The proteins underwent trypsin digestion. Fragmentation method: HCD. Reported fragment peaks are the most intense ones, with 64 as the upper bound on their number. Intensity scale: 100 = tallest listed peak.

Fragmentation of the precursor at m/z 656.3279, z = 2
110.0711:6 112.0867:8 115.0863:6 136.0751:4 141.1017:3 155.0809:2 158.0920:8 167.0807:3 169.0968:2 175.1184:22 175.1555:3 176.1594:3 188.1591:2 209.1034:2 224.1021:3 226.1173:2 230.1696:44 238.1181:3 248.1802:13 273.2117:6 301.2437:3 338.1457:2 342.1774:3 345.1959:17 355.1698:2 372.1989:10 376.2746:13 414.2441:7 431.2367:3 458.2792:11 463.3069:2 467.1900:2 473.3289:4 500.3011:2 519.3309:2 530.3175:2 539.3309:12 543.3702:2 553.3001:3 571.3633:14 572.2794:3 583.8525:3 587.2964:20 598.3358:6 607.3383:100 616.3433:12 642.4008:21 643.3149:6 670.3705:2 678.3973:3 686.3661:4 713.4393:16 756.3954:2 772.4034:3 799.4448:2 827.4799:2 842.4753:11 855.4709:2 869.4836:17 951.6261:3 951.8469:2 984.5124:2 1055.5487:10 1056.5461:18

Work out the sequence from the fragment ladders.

A neutral mass of 1310.641 Da follows from the precursor at m/z 656.3279 with charge 2+.

b series, read from the N-terminus, starting from a proton (1.007):
b1 345.1959: +344.1886 = D with the terminal +229.16
b2 458.2792: +113.0833 = L/I
b3 571.3633: +113.0841 = L/I
b4 642.4008: +71.0375 = A
b5 713.4393: +71.0385 = A
b6 842.4753: +129.0360 = E
Gap from the last b ion to MH+ - H2O: 451.16 = an unresolved gap

The steps fix [TMT6plex]-DLLAAE<gap 451.16>, where a mass stands for residues that they leave open. I and L are not distinguished.

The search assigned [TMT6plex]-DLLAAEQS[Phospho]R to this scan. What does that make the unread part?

- QS[Phospho]R: calculated 451.158, observed 451.16
The whole peptide comes to 1310.643 Da, against 1310.641 measured.

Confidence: 0.99
Fragment ions: 112.0867 (Imm-R-NH3), 158.0920 (y1-NH3), 175.1184 (y1), 230.1696 (whole tag), 345.1959 (b1), 372.1989 (y3-H3PO4), 458.2792 (b2), 543.3702 (a3), 571.3633 (b3), 572.2794 (y5-H3PO4), 607.3383 (parent-H3PO4++), 642.4008 (b4), 643.3149 (y6-H3PO4), 713.4393 (b5), 756.3954 (y7-H3PO4), 842.4753 (b6), 869.4836 (y8-H3PO4)